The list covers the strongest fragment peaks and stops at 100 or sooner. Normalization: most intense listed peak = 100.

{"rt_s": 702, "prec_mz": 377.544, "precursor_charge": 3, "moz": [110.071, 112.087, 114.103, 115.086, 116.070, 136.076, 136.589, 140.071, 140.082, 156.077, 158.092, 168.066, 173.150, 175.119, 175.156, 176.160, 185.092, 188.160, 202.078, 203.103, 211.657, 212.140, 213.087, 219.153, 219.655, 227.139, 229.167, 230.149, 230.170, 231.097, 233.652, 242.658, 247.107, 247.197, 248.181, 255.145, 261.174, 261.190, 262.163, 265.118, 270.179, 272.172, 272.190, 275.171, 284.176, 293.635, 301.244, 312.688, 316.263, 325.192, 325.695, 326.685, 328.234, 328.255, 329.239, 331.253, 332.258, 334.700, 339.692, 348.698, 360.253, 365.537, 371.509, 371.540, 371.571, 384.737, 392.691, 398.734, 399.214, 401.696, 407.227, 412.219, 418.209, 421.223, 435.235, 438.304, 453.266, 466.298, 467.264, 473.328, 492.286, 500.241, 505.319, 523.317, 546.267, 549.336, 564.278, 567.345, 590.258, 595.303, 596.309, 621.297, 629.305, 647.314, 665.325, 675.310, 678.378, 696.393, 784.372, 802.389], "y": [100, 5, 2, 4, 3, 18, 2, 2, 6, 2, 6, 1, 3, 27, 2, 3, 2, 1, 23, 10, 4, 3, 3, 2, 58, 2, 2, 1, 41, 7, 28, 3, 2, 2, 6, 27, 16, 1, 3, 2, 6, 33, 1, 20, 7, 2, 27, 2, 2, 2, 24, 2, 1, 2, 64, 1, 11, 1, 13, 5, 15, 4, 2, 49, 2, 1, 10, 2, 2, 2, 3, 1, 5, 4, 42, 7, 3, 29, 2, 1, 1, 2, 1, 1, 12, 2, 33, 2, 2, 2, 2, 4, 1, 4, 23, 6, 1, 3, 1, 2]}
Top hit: [TMT6plex]-VHTEYPR - almost certain, 99%
Monoisotopic mass: 1129.6083 Da
Bonds covered: 6 of 6
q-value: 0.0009
Protein match: Uncharacterized protein (AOB46_01325, A0A0N0IXZ2)
Observed mass: 1129.610 Da
Cleavage: one end was not made by the enzyme
Residues the ladder does not order: none
Peak assignments:
| m/z | ion |
|---|---|
| 110.071 | imm H |
| 112.087 | imm R-NH3 |
| 136.076 | imm Y |
| 136.589 | y2^2 |
| 158.092 | y1-NH3 |
| 175.119 | y1 |
| 203.103 | int(TE-CO) |
| 213.087 | int(TE-H2O) |
| 230.170 | cleaved tag |
| 231.097 | int(TE) |
| 233.652 | b2^2 |
| 255.145 | y2-NH3 |
| 272.172 | y2 |
| 275.171 | b3-H2O^2 |
| 284.176 | b3^2 |
| 301.244 | a1 |
| 329.239 | b1 |
| 339.692 | b4-H2O^2 |
| 348.698 | b4^2 |
| 371.540 | prec-H2O^3 |
| 392.691 | y6-H2O^2 |
| 401.696 | y6^2 |
| 418.209 | y3-NH3 |
| 421.223 | b5-H2O^2 |
| 435.235 | y3 |
| 438.304 | a2 |
| 466.298 | b2 |
| 546.267 | y4-H2O |
| 549.336 | b3-H2O |
| 564.278 | y4 |
| 567.345 | b3 |
| 647.314 | y5-H2O |
| 665.325 | y5 |
| 678.378 | b4-H2O |
| 696.393 | b4 |
| 784.372 | y6-H2O |
| 802.389 | y6 |

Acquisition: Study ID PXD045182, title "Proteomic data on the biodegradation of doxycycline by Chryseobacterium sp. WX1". Sampled organism(s): Chryseobacterium sp. P567. Proteolysis: trypsin. Spectra were acquired by HCD fragmentation; the instrument was Orbitrap Exploris 480.